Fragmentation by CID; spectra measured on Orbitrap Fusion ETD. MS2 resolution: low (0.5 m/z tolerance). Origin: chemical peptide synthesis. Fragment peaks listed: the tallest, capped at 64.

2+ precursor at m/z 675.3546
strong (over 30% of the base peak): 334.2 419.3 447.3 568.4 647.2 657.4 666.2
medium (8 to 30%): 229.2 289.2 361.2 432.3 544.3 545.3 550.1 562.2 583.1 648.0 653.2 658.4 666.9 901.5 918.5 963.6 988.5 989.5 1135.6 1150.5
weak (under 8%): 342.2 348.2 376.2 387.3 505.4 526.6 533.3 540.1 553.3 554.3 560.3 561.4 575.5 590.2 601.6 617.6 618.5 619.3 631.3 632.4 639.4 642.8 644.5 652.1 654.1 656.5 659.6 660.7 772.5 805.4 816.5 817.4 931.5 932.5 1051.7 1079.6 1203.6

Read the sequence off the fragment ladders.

The precursor, m/z 675.3546 with charge state 2+, has neutral mass 1348.695 Da.

y series, reading in from the C-terminus, initial value water plus a proton (19.018):
y? 361.2: +342.2 = possibly R + W
y? 432.3: +71.1 = A
y? 545.3: +113.0 = L/I
y? 658.4: +113.1 = L/I
y? 772.5: +114.1 = N
y? 901.5: +129.0 = E
y? 988.5: +87.0 = S
y? 1135.6: +147.1 = F
From the final y ion to the full peptide (MH+): 214.1 = possibly D + V, or L/I + T

b ladder, read from the N-terminal end, beginning with a proton (1.007):
b? 805.4: +804.4 = an unresolved gap
b? 918.5: +113.1 = L/I
b? 989.5: +71.0 = A
b? 1203.6: +214.1 = possibly D + V, or L/I + T
Last b ion to MH+ minus water: 128.1 = K/Q

What the steps support is (214.1 Da)FSENLLA(214.1 Da)(K/Q); they leave the rest open. L stands for leucine or isoleucine, which have the same mass.

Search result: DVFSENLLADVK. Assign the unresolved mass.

214.1 = DV (calculated 214.095)
214.1 = DV (calculated 214.095)
Whole peptide: calculated 1348.687 Da, measured 1348.695.

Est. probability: 0.99
Annotated peaks:
precursor-H2O++: 666.2
a3: 334.2
y10++: 568.4
y2-NH3: 229.2
y9: 988.5
y10: 1135.6
y4: 432.3
y6: 658.4
b9: 989.5
y5: 545.3
y8: 901.5
b8: 918.5
y3: 361.2
y7: 772.5
b5-H2O: 560.3
b11: 1203.6
b7: 805.4
y6 isotope: 659.6